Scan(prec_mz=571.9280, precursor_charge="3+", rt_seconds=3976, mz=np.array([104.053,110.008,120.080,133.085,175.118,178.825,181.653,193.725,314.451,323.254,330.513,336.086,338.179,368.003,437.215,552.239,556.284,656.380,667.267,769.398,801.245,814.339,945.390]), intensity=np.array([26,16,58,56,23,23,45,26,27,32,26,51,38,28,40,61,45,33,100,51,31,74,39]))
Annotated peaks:
  175.118 y1 +R
  437.215 y3 +FD
  552.239 y4 +D
  667.267 y5 +D
  814.339 y6 +F
  945.390 y7 +M
  338.179 b3 +SHI
  556.284 b5 +FA
  769.398 b7 +VN
  104.053 imm. M
  120.080 imm. F
Suggested sequence: SHIFAVNMFDDFDR 0.99
Elemental formula: C77H108N20O23S; Mass error: +0.3 ppm; Backbone bonds with an ion: 8 of 13; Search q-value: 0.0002; Order not shown by the fragments: S1-I3, F4-A5, V6-N7, F12-D13

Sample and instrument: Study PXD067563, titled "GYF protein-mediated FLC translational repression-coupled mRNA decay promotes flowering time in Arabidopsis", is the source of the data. Taxon: Arabidopsis thaliana. Conditions of this sample: material: seedlings; time: 1 week old; genotype: gyf-1 complemented with pGYF1-GYF1-GFP; treatment: GFP-Trap pull-down; extract: GFP-Trap immunoprecipitate, on-bead digest. Digestion: trypsin. Spectra were acquired by HCD fragmentation; the instrument was Orbitrap Eclipse.